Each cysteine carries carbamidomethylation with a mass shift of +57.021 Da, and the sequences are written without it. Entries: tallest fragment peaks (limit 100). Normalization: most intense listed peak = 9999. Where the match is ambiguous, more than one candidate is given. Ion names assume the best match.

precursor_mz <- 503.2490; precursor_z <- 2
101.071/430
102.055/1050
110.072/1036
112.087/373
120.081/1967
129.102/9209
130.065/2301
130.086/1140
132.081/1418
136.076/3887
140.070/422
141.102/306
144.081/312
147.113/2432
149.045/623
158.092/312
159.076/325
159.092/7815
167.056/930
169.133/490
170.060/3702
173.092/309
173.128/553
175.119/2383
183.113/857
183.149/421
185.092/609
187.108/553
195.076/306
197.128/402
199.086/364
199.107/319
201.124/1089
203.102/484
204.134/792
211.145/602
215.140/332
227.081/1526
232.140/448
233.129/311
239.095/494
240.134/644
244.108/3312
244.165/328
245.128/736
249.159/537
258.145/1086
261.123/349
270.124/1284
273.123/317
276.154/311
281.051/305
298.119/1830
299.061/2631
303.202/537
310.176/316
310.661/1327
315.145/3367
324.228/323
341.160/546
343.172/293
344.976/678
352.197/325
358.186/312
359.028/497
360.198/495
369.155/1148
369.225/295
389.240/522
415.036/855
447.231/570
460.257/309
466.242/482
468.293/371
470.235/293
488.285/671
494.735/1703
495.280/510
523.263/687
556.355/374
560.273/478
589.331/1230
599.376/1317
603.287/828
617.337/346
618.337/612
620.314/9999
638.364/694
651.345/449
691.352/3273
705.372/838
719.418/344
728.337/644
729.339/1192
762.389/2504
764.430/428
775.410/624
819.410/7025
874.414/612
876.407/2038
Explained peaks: 175.119 y1 +R | 232.140 y2 +G | 360.198 y3 +Q | 523.263 y4 +Y | 620.314 y5 +P | 310.661 y5^2 | 691.352 y6 +A | 762.389 y7 +A | 819.410 y8 +G | 244.108 b2 +WG | 315.145 b3 +A | 158.092 y1-NH3 | 343.172 y3-NH3 | 603.287 y5-NH3 | 494.735 p-NH3^2 | 233.129 int. PY-CO | 240.134 int. AAP | 261.123 int. PY | 101.071 immonium Q | 112.087 immonium R-NH3 | 136.076 immonium Y | 159.092 immonium W
First choice: WGAAPYQGR 99%
Mods: none
Chemical formula: C46H64N14O12
Matched intensity: 43%
Bond coverage: 8 of 8
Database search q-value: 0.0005

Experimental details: Digestion: trypsin. Source instrument: Q Exactive HF-X.